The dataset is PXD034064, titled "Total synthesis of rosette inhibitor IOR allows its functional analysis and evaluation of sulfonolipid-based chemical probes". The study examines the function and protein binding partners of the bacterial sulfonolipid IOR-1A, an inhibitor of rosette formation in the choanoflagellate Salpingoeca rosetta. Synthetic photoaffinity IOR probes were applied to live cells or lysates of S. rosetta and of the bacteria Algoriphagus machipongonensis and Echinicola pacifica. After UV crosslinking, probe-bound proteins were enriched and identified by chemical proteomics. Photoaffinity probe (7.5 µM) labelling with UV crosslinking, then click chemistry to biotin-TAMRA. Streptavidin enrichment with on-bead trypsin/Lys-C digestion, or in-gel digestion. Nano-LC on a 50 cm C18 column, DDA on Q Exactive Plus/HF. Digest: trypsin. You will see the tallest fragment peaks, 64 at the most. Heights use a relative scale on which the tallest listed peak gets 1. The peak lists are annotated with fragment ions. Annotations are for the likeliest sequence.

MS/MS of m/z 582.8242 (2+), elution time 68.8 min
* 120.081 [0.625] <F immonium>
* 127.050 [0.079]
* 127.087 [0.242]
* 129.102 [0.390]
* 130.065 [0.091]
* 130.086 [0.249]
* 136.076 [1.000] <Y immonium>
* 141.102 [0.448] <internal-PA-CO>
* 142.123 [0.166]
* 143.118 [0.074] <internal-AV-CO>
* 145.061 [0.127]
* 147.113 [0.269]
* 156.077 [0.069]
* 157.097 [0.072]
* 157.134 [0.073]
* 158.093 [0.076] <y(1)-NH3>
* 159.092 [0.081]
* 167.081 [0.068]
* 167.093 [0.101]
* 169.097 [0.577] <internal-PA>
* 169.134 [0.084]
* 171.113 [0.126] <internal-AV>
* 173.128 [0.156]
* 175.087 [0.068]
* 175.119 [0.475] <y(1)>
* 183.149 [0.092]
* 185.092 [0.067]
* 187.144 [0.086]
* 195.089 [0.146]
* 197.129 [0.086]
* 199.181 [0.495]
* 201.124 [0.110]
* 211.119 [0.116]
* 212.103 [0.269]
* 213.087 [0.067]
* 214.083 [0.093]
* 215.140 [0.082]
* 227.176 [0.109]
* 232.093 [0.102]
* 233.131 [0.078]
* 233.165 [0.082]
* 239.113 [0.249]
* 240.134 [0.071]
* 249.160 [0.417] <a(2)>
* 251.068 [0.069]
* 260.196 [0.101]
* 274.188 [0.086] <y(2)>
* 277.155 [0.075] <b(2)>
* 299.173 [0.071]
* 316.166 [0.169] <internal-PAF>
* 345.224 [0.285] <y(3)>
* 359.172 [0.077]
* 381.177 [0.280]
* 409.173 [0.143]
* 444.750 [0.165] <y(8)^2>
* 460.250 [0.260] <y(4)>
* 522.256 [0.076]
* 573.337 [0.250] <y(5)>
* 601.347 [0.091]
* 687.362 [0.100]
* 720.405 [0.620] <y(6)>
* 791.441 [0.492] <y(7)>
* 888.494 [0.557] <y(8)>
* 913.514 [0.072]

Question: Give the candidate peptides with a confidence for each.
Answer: LYPAFIDAVR
Posterior probability: 0.99
Close rivals: none

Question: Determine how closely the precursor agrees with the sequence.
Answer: The deviation from the calculated m/z of 582.8242 is 0.0 ppm.